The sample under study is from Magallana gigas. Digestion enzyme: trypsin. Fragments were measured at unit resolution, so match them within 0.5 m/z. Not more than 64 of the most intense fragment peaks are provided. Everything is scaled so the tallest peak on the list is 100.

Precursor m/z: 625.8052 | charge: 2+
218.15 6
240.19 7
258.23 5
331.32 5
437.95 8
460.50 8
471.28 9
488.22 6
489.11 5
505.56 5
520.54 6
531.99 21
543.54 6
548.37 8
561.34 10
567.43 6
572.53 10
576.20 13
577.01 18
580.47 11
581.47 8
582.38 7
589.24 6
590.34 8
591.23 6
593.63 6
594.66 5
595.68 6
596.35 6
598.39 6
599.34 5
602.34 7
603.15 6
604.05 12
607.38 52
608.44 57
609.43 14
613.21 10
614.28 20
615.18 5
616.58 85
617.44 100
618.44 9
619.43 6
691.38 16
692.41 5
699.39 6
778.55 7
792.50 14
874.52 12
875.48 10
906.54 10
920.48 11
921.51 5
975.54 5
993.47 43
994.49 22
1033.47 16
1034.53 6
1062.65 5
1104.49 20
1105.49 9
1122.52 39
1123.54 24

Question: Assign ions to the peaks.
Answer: y(2) at 218.15; y(3) at 331.32; y(6) at 691.38; y(7) at 792.50; y(8) at 906.54; y(9) at 993.47; y(10) at 1122.52; b(2) at 258.23; b(8) at 920.48; b(9) at 1033.47; b(10) at 1104.49; y(5)-H2O at 602.34; y(9)-H2O at 975.54; b(2)-H2O at 240.19; b(6)-NH3 at 614.28; precursor-H2O++ at 616.58; b(6)-NH3 isotope at 615.18; y(6) isotope at 692.41; b(8) isotope at 921.51; y(9) isotope at 994.49; b(9) isotope at 1034.53; y(10) isotope at 1123.54

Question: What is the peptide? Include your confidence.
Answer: {"KESNTAC(cam)ELAK": 0.99}